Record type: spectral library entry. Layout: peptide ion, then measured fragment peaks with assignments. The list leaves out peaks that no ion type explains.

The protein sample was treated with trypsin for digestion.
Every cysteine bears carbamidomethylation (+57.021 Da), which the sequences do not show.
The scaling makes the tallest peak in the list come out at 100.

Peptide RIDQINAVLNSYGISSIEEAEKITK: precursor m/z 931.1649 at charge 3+
228.135,18 = int IN|244.092,17 = int DQ|248.161,20 = y2|406.223,28 = b7 2+|455.756,23 = b8 2+
512.301,16 = b9 2+|603.830,24 = b11-H2O 2+|612.834,28 = b11 2+|617.834,24 = y11 2+|722.884,20 = b13 2+
740.408,22 = b6|811.440,60 = b7|818.461,16 = y7|910.508,100 = b8|925.485,19 = precursor-NH3 3+
947.511,48 = y8|987.504,16 = b18 2+|1023.597,56 = b9|1060.592,23 = y9|1137.631,29 = b10
1147.620,47 = y10|1224.673,30 = b11|1234.650,100 = y11|1347.731,19 = y12|1387.739,22 = b12
1404.758,67 = y13|1444.748,49 = b13|1567.810,25 = y14|1654.858,16 = y15
Estimated confidence: secure

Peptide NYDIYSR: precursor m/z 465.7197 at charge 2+
86.097,100 = L/I immonium|87.056,13 = a1|88.040,27 = D immonium|136.076,59 = Y immonium|158.093,5 = y1-NH3
175.119,20 = y1|201.123,7 = int DI-CO|229.118,5 = int DI|233.092,13 = int YS-H2O|250.118,51 = a2
251.102,4 = int YS|261.088,4 = b2-NH3|262.150,10 = y2|278.113,11 = b2|425.214,26 = y3
538.298,30 = y4|653.325,48 = y5
Estimated confidence: probable

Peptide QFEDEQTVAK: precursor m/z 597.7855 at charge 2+
84.045,13 = E-H2O immonium|84.081,29 = K-NH3 immonium|101.071,14 = a1|102.055,30 = E immonium|120.081,17 = F immonium
129.102,100 = y1-H2O|130.086,16 = y1-NH3|147.113,49 = y1|200.140,12 = y2-H2O|201.123,9 = y2-NH3
218.150,35 = y2|248.138,15 = a2|259.108,17 = b2-NH3|276.133,6 = b2|317.217,8 = y3
418.265,13 = y4|502.191,6 = b4-H2O|528.314,6 = y5-H2O|529.297,7 = y5-NH3|546.324,13 = y5
588.780,62 = precursor-H2O 2+|675.364,13 = y6|790.393,26 = y7|860.336,7 = b7-H2O|901.420,6 = y8-H2O
919.435,25 = y8
Estimated confidence: secure

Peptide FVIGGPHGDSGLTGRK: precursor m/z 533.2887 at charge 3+
110.072,7 = H immonium|120.081,72 = F immonium|129.102,38 = y1-H2O|130.087,10 = y1-NH3|147.113,23 = y1
219.149,69 = a2|247.144,30 = b2|514.268,7 = y10 2+|562.791,7 = y11 2+|591.303,13 = y12 2+
619.815,42 = b13 2+|676.357,100 = y14 2+|718.424,9 = y7|725.892,12 = y15 2+|890.466,13 = y9
Estimated confidence: secure

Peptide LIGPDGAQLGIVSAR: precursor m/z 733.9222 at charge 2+
101.072,20 = Q immonium|127.087,17 = int GP-CO|155.081,19 = int GP|158.092,23 = y1-NH3|175.119,36 = y1
199.181,99 = a2|213.087,15 = int PD|227.175,30 = b2|270.108,37 = int GPD|333.189,37 = y3
432.256,28 = y4|592.326,50 = y12 2+|602.362,88 = y6|611.827,17 = y13-H2O 2+|620.837,100 = y13 2+
677.377,11 = y14 2+|715.449,60 = y7|843.508,58 = y8|914.540,22 = y9|971.566,45 = y10
1086.587,19 = y11|1183.639,16 = y12|1240.668,75 = y13
Estimated confidence: secure